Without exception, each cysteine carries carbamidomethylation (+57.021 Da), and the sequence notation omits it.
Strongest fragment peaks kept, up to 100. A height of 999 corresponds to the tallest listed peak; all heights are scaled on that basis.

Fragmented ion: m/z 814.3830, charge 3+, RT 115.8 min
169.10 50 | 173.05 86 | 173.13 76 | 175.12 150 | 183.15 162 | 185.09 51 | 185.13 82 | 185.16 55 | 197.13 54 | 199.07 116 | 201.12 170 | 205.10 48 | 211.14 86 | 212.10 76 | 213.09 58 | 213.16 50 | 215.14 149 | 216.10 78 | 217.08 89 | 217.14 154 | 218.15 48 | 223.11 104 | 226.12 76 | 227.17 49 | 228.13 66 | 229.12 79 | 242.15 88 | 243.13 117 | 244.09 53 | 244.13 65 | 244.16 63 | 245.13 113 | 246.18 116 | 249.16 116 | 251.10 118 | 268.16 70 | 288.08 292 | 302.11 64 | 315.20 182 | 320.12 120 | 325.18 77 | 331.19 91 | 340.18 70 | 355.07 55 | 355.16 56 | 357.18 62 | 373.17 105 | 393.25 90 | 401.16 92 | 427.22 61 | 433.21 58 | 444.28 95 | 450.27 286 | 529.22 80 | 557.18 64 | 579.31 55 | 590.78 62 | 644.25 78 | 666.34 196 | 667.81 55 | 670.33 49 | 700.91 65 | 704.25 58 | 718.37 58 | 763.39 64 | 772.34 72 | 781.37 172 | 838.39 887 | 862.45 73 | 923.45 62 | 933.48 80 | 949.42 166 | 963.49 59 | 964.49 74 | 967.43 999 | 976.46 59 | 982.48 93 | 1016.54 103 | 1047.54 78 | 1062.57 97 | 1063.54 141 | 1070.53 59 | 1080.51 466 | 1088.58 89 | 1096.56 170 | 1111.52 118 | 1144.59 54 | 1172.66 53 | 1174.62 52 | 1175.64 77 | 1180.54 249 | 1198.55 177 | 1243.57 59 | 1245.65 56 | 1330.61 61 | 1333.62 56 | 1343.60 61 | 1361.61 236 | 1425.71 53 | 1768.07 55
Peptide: GDDLQDKPIESYIEGDSEGFVK 99%
Calculated mass: 2440.1282 Da
Precursor mass error: -0.4 ppm
Share of listed intensity explained: 64%
Backbone bonds with an ion: 18 of 21
Residues whose order the peaks leave open: G1-D2, P8-I9, V21-K22
Fragment assignments:
y2 246.18
y3 393.25
y3^2 197.13
y4 450.27
y5 579.31
y6 666.34
y7 781.37
y8 838.39
y9 967.43
y10 1080.51
y11 1243.57
y12 1330.61
b2 173.05
b3 288.08
b4 401.16
b5 529.22
b6 644.25
b7 772.34
b9 982.48
b10 1111.52
b11 1198.55
b12 1361.61
y9-18 949.42
b11-18 1180.54
b11-18^2 590.78
b12-18 1343.60
a4 373.17
a12 1333.62
internal PI-28 183.15
internal ES-18 199.07
internal DL-28 201.12
internal GF 205.10
internal PI 211.14
internal IE-28 215.14
internal QD-28 216.10
internal ES 217.08
internal SY-28 223.11
internal DL 229.12
internal LQ 242.15
internal IE 243.13
internal QD 244.09
internal DK 244.13
internal SY 251.10
internal PIE 340.18
internal DLQ 357.18
internal PIES 427.22
internal EGFV 433.21

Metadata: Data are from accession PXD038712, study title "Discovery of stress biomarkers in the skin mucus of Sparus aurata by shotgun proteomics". The sample was obtained from Sparus aurata. Conditions of this sample: material: skin mucus; treatment: hypoxia. Digestion: trypsin. The instrument was Q Exactive.